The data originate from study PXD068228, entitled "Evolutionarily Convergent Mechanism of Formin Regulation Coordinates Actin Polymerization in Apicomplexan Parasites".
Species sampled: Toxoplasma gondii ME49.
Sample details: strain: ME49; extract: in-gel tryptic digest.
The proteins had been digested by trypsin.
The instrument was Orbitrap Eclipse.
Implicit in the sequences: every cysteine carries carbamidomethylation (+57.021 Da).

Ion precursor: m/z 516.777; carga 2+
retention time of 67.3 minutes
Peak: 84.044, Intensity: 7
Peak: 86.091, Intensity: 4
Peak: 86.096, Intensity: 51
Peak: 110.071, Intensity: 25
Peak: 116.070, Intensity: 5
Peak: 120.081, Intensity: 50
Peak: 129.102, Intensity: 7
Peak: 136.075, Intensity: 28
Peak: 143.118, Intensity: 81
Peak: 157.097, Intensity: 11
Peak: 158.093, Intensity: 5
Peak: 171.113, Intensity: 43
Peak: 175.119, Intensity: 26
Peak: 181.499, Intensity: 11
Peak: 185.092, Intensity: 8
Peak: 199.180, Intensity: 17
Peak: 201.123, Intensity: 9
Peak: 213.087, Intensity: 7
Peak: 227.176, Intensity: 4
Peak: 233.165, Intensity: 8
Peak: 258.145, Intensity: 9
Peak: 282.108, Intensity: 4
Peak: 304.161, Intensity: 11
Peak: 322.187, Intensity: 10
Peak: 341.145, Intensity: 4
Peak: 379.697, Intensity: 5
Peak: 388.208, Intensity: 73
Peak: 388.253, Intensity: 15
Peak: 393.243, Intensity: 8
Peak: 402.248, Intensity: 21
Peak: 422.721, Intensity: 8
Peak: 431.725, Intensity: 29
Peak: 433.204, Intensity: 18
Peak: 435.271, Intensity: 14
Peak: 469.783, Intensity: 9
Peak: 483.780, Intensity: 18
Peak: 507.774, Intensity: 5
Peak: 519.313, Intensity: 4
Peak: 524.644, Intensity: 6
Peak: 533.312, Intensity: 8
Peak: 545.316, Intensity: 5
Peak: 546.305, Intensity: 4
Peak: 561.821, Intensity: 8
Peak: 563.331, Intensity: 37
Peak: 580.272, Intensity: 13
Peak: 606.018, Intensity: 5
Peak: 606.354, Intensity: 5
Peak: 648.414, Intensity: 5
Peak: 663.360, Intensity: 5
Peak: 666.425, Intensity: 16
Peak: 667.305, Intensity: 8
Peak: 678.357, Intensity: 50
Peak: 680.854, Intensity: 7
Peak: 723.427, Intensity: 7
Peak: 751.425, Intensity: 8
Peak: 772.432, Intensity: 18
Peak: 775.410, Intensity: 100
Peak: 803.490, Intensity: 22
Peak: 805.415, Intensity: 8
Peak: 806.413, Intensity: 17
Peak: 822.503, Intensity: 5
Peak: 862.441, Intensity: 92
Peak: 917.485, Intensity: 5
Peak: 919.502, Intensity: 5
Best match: GISPDQLFR [near certain]
Chemical formula: C46H73N13O14 | Calculated mass: 1031.5400 Da | Explained intensity: 66% | Cleavages seen: 7 of 8 | Precursor neutral mass: 1031.539 Da
Marked peaks:
y(1)	175.119
y(2)	322.187
y(3)	435.271
y(4)	563.331
y(5)	678.357
y(6)	775.410
y(6)^2	388.208
y(7)	862.441
y(7)^2	431.725
b(2)	171.113
b(3)	258.145
y(1)-17	158.093
y(4)-18	545.316
y(4)-17	546.305
y(6)-17^2	379.697
y(7)-18^2	422.721
b(6)-18	580.272
a(2)	143.118
prec-18^2	507.774
int(SP-28)	157.097
int(SP)	185.092
int(IS)	201.123
int(PD)	213.087
int(PDQ)	341.145
immonium Q-17	84.044
immonium L/I	86.096
immonium F	120.081